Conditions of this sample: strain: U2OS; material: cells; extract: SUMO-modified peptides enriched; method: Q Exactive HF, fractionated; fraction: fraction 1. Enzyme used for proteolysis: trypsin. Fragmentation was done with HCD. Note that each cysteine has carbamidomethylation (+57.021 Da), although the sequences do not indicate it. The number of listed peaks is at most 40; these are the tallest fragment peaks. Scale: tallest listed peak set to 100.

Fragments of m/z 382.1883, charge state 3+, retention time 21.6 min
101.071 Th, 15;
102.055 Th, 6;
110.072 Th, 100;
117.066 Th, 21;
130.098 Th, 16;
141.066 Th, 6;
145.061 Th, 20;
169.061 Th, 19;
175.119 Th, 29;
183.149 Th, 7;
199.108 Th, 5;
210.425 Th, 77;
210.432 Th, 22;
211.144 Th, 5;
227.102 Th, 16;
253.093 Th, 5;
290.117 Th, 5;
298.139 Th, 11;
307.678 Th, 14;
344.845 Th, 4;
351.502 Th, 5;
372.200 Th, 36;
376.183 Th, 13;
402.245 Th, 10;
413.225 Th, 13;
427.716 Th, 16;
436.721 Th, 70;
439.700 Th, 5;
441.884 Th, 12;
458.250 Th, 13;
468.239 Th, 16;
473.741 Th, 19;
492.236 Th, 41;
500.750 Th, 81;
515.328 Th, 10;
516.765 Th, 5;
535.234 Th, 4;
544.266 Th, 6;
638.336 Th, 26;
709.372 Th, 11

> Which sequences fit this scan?
GSQEERPWR
Est. probability: 0.99

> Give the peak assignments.
500.75 -> y7^2; 436.72 -> y6^2; 492.24 -> y7-17^2; 372.20 -> y5^2; 175.12 -> y1; 117.07 -> a2; 145.06 -> b2; 427.72 -> y6-18^2; 101.07 -> imm. Q; 307.68 -> y4^2; 458.25 -> y3; 376.18 -> prec-18^3; 544.27 -> y8^2; 102.06 -> imm. E

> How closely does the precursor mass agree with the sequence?
Calc. m/z 382.1880, error +0.8 ppm.